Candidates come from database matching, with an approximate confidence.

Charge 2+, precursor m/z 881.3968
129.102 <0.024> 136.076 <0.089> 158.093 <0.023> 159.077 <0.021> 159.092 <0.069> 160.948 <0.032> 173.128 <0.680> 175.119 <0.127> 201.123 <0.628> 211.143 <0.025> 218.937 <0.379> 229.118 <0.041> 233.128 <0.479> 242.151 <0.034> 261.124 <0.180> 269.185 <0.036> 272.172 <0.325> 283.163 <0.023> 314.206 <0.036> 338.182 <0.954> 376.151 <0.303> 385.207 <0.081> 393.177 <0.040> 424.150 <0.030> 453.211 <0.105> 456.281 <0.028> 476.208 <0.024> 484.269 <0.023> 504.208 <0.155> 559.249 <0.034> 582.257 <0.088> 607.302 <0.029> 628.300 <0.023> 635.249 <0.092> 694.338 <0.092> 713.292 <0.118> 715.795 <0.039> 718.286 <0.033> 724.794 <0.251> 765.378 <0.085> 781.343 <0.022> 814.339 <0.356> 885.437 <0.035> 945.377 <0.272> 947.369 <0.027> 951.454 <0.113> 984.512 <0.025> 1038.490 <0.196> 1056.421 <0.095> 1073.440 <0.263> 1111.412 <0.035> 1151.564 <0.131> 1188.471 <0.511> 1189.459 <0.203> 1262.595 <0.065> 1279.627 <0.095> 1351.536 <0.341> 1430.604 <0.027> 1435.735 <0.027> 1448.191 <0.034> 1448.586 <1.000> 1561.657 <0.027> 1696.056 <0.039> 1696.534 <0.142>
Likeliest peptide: SLLPYDQMTMEDYR (prob. 99%)
Modifications: none
Molecular formula: C76H116N18O26S2
Bonds covered: 12 of 13
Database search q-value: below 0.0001
From protein: ATP synthase subunit d, mitochondrial (ATPsynD, Q24251)
Position in protein: 124-137
Observed mass: 1760.779 Da
Identified fragments: 136.076 -> imm(Y); 158.093 -> y1-NH3; 173.128 -> a2; 175.119 -> y1; 201.123 -> b2; 211.143 -> internal LP; 233.128 -> internal PY-CO; 261.124 -> internal PY; 314.206 -> b3; 338.182 -> y2; 376.151 -> internal PYD; 453.211 -> y3; 504.208 -> internal PYDQ; 582.257 -> y4; 635.249 -> internal PYDQM; 713.292 -> y5; 715.795 -> y11-H2O 2+; 724.794 -> y11 2+; 781.343 -> y12 2+; 814.339 -> y6; 945.377 -> y7; 1056.421 -> y8-NH3; 1073.440 -> y8; 1188.471 -> y9; 1351.536 -> y10; 1448.586 -> y11; 1561.657 -> y12
Looks chimeric with: LDVGVQLSWASGTSNTK/2 at m/z 881.95, with 229.118 -> b2; 385.207 -> b4; 607.302 -> y6; 694.338 -> y7; 765.378 -> y8; 951.454 -> y9; 1038.490 -> y10; 1151.564 -> y11; 1279.627 -> y12

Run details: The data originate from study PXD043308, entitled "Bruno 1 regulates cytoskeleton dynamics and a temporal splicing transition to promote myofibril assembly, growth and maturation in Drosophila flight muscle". Sample: Drosophila melanogaster. Dissected flight muscle (30 flies per sample) processed with iST kit (trypsin); peptides separated on 25 cm C18 nanoLC column, 100 min gradient; Q Exactive HF, data-dependent top-10 acquisition, label-free. Digestion: trypsin. These are HCD spectra acquired on Q Exactive HF.